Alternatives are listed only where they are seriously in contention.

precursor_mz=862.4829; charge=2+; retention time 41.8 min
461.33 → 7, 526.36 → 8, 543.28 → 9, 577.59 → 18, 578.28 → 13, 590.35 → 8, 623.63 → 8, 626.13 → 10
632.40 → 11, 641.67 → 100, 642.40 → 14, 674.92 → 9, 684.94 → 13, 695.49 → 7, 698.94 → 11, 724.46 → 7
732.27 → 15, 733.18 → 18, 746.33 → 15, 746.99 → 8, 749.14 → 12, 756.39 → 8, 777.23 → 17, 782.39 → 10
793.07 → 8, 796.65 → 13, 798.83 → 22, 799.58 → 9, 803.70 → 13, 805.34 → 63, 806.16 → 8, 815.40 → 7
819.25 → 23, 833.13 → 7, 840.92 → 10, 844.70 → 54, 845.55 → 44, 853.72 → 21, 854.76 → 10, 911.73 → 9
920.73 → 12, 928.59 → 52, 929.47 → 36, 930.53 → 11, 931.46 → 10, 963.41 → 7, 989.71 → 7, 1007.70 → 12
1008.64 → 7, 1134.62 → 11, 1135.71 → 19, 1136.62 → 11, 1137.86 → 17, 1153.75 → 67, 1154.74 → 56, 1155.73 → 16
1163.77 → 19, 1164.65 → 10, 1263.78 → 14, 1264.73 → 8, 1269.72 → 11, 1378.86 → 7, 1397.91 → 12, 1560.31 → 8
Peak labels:
mz,ion
461.33,y(4)+
543.28,a(6)+
577.59,y(10)++
590.35,y(5)+
632.40,b(12)++ or y(12)-H2O++
641.67,y(12)++
698.94,y(13)++
805.34,y(15)++
853.72,parent-H2O++
928.59,y(8)+
929.47,y(8)+ isotope
989.71,b(10)-NH3+
1134.62,b(11)+
1135.71,y(10)-H2O+
1136.62,y(10)-H2O+ isotope
1153.75,y(10)+
1154.74,y(10)+ isotope
1263.78,b(12)+
1264.73,b(12)+ isotope
1378.86,y(13)-H2O+
Best candidate: DLVDGAPKPLKENISK (99%)
PTMs: none | Chemical formula: C76H130N20O25 | Error: -0.2 ppm | Matched intensity: 48% | Bond coverage: 7 of 15 | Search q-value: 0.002 | Protein: Large ribosomal subunit protein bL12 (rplL, A0A7W7ZAJ9) | Location: 89-104 | Neutral mass: 1722.951 Da | Order not fixed by the main ion series: L2-V3, G5-A6, P7-K8, P9-K11, N13-K16

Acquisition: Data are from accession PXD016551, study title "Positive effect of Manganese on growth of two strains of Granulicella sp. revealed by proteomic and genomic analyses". The sample analysed here came from Granulicella sp. Conditions of this sample: strain: 5B5; genome: CP046444; material: cells (cytosolic protein extract); time: day 4 of growth; medium: PSYL5 medium. Cleaved with trypsin. Setup: LTQ Orbitrap Velos, CID. Expect fragment mass errors of up to 0.5 m/z.